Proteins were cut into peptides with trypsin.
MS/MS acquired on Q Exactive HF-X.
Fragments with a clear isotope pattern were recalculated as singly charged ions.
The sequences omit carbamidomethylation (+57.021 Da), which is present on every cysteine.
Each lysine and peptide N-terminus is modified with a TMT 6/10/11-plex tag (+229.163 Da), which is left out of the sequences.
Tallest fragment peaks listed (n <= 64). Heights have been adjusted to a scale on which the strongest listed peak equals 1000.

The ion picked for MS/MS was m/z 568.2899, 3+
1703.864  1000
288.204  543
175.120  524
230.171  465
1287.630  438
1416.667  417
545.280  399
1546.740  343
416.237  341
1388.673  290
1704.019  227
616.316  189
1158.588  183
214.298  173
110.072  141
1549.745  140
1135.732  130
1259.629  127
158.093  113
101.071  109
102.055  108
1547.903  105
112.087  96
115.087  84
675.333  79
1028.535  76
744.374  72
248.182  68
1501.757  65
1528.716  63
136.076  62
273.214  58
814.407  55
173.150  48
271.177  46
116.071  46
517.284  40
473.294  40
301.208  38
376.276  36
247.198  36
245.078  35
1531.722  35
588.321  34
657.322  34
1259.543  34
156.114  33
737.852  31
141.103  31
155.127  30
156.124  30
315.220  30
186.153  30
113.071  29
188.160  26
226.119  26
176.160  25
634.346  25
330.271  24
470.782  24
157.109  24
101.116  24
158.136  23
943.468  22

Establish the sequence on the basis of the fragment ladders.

With m/z 568.2899 and charge 3+, the precursor has a neutral mass of 1701.848 Da.

y series (read from the C-terminus; start 19.018, water plus a proton):
y1 175.120: +156.102 = R
y2 288.204: +113.084 = L/I
y? 675.333: +387.129 = a stretch that the mass alone does not identify
y? 1158.588: +483.255 = a stretch that the mass alone does not identify
y? 1287.630: +129.042 = E
Remainder from the last y ion to MH+: 415.23 = possibly W, or A + D, or E + G, after taking off the terminal +229.16 (order not shown)

Start at 1.007 (a proton) and follow the b series from the N-terminus:
b1 301.208: +300.201 = A with the terminal +229.16
b2 416.237: +115.029 = D
b3 545.280: +129.043 = E
b4 616.316: +71.036 = A
b5 744.374: +128.058 = Q
b7 1028.535: +284.161 = possibly Q + R (order not shown)

These steps get as far as ADEAQ[284.161][387.129]LR, leaving the gaps open. Mass does not tell L from I, so L stands for either.

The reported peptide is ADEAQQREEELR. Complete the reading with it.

284.161: QR, 284.160 by calculation
387.129: EEE, 387.128 by calculation
Whole peptide: calculated 1701.848 Da, measured 1701.848.

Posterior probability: 99%
Ions assigned: 175.120 (y1), 288.204 (y2), 675.333 (y5), 1158.588 (y9), 1287.630 (y10), 301.208 (b1), 416.237 (b2), 545.280 (b3), 616.316 (b4), 744.374 (b5), 1028.535 (b7), 157.109 (y1-H2O), 158.093 (y1-NH3), 271.177 (y2-NH3), 657.322 (y5-H2O), 814.407 (y6-NH3), 273.214 (a1), 517.284 (a3), 588.321 (a4), 101.071 (imm Q), 102.055 (imm E), 112.087 (imm R-NH3), 230.171 (intact tag)